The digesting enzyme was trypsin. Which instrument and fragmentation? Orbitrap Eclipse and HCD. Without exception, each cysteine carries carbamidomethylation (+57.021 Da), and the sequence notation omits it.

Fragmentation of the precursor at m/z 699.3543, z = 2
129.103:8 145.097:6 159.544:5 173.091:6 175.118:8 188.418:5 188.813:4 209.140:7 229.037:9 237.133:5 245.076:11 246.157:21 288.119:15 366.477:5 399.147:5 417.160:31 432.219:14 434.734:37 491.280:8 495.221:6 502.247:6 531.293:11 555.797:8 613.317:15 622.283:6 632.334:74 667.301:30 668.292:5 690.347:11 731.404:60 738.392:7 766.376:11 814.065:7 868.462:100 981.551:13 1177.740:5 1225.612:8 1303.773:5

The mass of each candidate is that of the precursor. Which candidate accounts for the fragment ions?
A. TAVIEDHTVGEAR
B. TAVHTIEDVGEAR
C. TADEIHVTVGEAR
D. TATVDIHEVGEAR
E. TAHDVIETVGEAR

C = TADEIHVTVGEAR.

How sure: 99%
Labelled peaks:
a2: 145.10
b2: 173.09
y1: 175.12
int(HV-CO): 209.14
int(HV): 237.13
int(DE): 245.08
y2: 246.16
b3: 288.12
b4-H2O: 399.15
b4: 417.16
y4: 432.22
y8^2+: 434.73
y9^2+: 491.28
int(DEIH): 495.22
y5: 531.29
y10^2+: 555.80
y11^2+: 613.32
y6: 632.33
b6: 667.30
prec-H2O^2+: 690.35
y7: 731.40
b7: 766.38
y8: 868.46
y9: 981.55
y11: 1225.61